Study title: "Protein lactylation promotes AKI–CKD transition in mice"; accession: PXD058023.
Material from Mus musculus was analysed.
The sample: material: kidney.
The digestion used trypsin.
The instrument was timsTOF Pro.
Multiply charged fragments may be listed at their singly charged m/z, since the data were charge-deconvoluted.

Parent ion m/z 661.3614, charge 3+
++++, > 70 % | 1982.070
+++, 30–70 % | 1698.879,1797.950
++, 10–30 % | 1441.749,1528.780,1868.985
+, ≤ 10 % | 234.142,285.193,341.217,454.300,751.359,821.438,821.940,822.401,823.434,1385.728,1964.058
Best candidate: IAVGISGAIQHLAGMK[hydroxyisobutyryl]DSK
Confidence in the match: 90%
Alternatives: none close
Modified residues: hydroxyisobutyrylation on K16
Chemical formula: C86H148N24O27S
Calculated mass: 1981.0666 Da
Precursor mass error: -2.2 ppm
Explained intensity: 98%
Bond coverage: 9 of 18
Protein: Electron transfer flavoprotein subunit alpha, mitochondrial (Etfa, Q99LC5)
Position in protein: 276-294
Taxon: Mus musculus
Neutral mass: 1981.062 Da
Cleavage: one end was not made by the enzyme
Residues whose order the peaks leave open: G7-L12, G14-D17, S18-K19
Identified fragments: y2 at 234.142; y6 at 751.359; y7 at 822.401; y13 at 1441.749; y14 at 1528.780; y15 2+ at 821.438; y16 at 1698.879; y17 at 1797.950; y18 at 1868.985; b4 at 341.217; b5 at 454.300; precursor at 1982.070; y15 2+ iso1 at 821.940